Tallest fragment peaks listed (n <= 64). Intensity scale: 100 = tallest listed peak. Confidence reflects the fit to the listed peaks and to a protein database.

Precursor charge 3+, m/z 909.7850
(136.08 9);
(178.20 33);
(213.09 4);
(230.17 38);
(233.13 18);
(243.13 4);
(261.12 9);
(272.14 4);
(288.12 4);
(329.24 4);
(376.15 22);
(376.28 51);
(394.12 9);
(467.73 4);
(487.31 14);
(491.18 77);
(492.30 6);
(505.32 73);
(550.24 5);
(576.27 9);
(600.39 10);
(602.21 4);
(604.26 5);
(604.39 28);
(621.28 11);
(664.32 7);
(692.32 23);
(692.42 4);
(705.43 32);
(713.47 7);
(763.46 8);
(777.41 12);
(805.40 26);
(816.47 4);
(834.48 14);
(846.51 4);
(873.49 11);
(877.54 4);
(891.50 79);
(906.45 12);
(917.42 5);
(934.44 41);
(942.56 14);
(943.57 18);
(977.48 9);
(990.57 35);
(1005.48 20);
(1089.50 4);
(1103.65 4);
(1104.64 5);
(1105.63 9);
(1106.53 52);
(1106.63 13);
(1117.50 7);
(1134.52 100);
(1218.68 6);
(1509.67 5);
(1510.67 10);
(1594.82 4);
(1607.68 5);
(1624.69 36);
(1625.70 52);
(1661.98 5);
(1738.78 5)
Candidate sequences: {"RDFMAALEAEPYDDIVGETVEK[TMT6plex]": "99%"}
PTMs: a TMT 6/10/11-plex tag on K22
Chemical formula: C117[13C]4H188N27[15N]O41S
Monoisotopic mass: 2726.3312 Da
Error: +0.7 ppm
Bonds covered: 17 of 21
From protein: Microtubule-associated protein 4 (Map4, P27546)
Order taken from the database: R1-D2, F3-M4, P11-D13
Matched peaks:
ion	m/z
immonium Y	136.08
tag ion	230.17
internal PY-CO	233.13
internal LE	243.13
internal PY	261.12
b2	272.14
internal GET	288.12
internal PYD	376.15
y1	376.28
internal YDD	394.12
b8^2	467.73
y2-H2O	487.31
internal PYDD	491.18
y2	505.32
b4	550.24
b5-NH3	604.26
y3	604.39
b5	621.28
a6	664.32
b6	692.32
y4	705.43
a7	777.41
b7	805.40
y5-H2O	816.47
y5	834.48
y6-H2O	873.49
y6	891.50
a8	906.45
b8-NH3	917.42
b8	934.44
a9	977.48
y7	990.57
b9	1005.48
y8	1103.65
a10	1106.53
b10-NH3	1117.50
b10	1134.52
y9	1218.68
b13	1509.67
b14-NH3	1607.68
b14	1624.69
b14 iso1	1625.70

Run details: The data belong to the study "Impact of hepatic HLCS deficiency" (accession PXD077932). The analysed material came from Mus musculus. Sample conditions: run type: fraction series; material: liver; genotype: Hlcs floxed; time: 24 h fasted; tmt mix: eGFP-injected control and iCre-injected Hlcs liver knockout; fraction: 24. Cleaved with trypsin. Acquisition: HCD on Orbitrap Fusion Lumos.